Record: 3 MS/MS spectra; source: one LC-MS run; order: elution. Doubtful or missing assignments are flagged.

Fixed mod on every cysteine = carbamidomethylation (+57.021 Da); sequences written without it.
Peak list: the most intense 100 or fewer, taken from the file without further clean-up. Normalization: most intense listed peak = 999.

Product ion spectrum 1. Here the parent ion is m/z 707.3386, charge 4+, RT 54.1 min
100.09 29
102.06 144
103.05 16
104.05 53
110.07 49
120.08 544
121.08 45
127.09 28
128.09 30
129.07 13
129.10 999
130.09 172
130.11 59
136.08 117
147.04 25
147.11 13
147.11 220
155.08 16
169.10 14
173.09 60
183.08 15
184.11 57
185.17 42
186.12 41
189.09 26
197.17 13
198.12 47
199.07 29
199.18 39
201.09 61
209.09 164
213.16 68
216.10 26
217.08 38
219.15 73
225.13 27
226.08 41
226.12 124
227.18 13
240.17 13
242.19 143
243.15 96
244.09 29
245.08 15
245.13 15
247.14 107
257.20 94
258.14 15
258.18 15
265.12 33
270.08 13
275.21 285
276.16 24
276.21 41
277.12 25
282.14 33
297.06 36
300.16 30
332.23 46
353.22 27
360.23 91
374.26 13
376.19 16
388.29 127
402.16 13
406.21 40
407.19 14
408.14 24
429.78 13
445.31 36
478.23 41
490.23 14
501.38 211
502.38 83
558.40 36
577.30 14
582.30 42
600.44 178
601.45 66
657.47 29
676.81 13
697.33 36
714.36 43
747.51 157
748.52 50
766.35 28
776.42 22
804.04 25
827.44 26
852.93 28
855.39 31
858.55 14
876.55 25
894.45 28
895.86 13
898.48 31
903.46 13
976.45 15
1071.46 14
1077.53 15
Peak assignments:
102.06 → a1
104.05 → imm(M)
110.07 → imm(H)
129.10 → y1-18
130.09 → y1-17
130.11 → y1-18 13C
147.11 → y1
173.09 → a2
183.08 → b2-18
201.09 → b2
258.14 → y2-18
276.16 → y2
282.14 → b3-18
300.16 → b3
407.19 → y3
478.23 → y4
577.30 → y5
714.36 → y6
827.44 → y7
898.48 → y8
1077.53 → b10-18
Sequence: EAVVPRNVDDSASEESNQALHVAMEK via the M+1 peak (0.65); or EAVVPRNVDDSASEESN[+0.9840]QALHVAMEK (0.15); or something unlisted (0.20)
Deamidation and a 13C precursor both add about 1 Da.

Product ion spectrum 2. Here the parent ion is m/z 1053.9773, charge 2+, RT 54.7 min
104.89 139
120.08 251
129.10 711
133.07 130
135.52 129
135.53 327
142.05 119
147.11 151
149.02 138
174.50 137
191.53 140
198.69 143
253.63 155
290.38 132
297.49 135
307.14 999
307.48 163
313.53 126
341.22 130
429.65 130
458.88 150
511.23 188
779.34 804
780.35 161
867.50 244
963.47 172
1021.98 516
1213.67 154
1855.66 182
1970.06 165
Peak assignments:
120.08 → imm(F)
129.10 → y1-18
147.11 → y1
307.14 → y2
511.23 → y4
779.34 → b6
780.35 → b6 13C
963.47 → b8
Sequence: WYRTGDIALM[+15.9949]DEQGFCK via the M+1 peak (0.90)
Modified residues: oxidation on M10; Cleavages seen: 5 of 16; Order not shown by the fragments: W1-D6, I7-A8, L9-Q13, G14-F15

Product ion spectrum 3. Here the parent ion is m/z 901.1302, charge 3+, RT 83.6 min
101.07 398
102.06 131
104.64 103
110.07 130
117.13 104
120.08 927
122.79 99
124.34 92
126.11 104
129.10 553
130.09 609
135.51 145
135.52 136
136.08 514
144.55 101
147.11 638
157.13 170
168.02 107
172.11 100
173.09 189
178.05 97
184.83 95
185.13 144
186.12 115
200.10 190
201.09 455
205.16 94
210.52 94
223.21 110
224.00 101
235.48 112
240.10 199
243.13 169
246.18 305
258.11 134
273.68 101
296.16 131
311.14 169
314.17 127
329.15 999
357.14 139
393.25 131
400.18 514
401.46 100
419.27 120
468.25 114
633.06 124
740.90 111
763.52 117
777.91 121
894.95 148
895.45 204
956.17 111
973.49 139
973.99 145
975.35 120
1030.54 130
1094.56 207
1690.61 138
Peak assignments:
101.07 → imm(Q)
102.06 → imm(E)
120.08 → imm(F)
129.10 → y1-18
130.09 → y1-17
136.08 → imm(Y)
147.11 → y1
157.13 → internal AI-28
172.11 → internal QA-28
173.09 → a2
185.13 → internal AI
200.10 → internal QA
201.09 → b2
240.10 → internal EQ-18
243.13 → internal IE
246.18 → y2
258.11 → internal EQ
296.16 → internal AIE-18
311.14 → b3-18
314.17 → internal AIE
329.15 → b3
393.25 → y3
400.18 → b4
894.95 → y16^2
895.45 → y16^2 13C
Sequence: AEQAIEIGVFPERISQGSSGSYFVK via the M+2 peak (0.80); or AEQAIEIGVFPERISQ[+0.9840]GSSGSYFVK via the M+1 peak (0.10)
Deamidation and a 13C precursor both add about 1 Da.

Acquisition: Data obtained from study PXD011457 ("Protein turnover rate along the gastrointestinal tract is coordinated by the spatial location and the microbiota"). The sample was prepared from Mus musculus. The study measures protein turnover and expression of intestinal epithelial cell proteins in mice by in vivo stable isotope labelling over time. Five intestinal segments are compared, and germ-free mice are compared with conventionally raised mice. Sample conditions: fraction: SAX fraction pH 3. Digest: trypsin. Acquired with HCD fragmentation.